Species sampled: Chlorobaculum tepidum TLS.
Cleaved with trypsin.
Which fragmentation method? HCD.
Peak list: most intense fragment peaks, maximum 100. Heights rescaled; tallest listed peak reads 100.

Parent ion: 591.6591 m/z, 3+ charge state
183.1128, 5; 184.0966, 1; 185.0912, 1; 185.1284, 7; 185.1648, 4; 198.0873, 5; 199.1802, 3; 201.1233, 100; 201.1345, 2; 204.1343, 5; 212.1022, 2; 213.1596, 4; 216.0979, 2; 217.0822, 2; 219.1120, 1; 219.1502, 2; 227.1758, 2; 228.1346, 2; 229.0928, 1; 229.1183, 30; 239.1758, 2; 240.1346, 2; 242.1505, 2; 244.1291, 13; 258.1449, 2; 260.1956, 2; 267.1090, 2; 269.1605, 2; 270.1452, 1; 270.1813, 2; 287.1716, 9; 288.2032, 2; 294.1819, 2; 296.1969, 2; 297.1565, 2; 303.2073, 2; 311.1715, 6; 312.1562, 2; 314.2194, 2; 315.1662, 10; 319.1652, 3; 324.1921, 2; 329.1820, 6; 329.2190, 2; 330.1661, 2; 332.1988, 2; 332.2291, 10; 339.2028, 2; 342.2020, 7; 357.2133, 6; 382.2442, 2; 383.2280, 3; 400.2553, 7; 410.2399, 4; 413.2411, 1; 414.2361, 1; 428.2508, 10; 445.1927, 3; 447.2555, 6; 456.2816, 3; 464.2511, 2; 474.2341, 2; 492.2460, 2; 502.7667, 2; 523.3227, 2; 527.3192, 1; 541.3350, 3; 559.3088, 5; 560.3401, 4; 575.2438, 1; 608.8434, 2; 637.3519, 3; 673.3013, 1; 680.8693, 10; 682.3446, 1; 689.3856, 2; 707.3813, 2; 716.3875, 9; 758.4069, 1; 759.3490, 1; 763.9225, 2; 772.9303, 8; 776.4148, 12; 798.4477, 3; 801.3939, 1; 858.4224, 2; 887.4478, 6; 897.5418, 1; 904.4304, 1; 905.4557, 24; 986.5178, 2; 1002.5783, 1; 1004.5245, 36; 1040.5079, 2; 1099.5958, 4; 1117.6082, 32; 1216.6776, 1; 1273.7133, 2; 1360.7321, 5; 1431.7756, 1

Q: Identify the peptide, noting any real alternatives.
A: DILASGVIVESELDKGK
Chance of being right: 99%

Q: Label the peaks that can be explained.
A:
ion	m/z
y2 +GK	204.1343
y3 +K	332.2291
y4 +D	447.2555
y5 +L	560.3401
y6 +E	689.3856
y7 +S	776.4148
y8 +E	905.4557
y9 +V	1004.5245
y9++	502.7667
y10 +I	1117.6082
y10++	559.3088
y11 +V	1216.6776
y11++	608.8434
y12++ +G	637.3519
y13 +S	1360.7321
y13++	680.8693
y14 +A	1431.7756
y14++	716.3875
y15++ +L	772.9303
b2 +DI	229.1183
b3 +L	342.2020
b4 +A	413.2411
y3-H2O	314.2194
y7-H2O	758.4069
y8-H2O	887.4478
y9-H2O	986.5178
y10-H2O	1099.5958
y14-H2O++	707.3813
y15-H2O++	763.9225
b3-H2O	324.1921
a2	201.1233
internal-LA	185.1284
internal-VI-CO	185.1648
internal-ASG-H2O	198.0873
internal-IL-CO	199.1802
internal-VI	213.1596
internal-ASG	216.0979
internal-ES	217.0822
internal-IL	227.1758
internal-DK	244.1291
internal-GVI	270.1813
internal-SEL-H2O	312.1562
internal-ASGV	315.1662
internal-LASG	329.1820
internal-SEL	330.1661
internal-LDK	357.2133
internal-LDKG	414.2361
internal-VESE	445.1927

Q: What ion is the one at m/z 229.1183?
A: The ion observed at m/z 229.1183 is b2. It represents the first 2 residues (DI), charge 1+.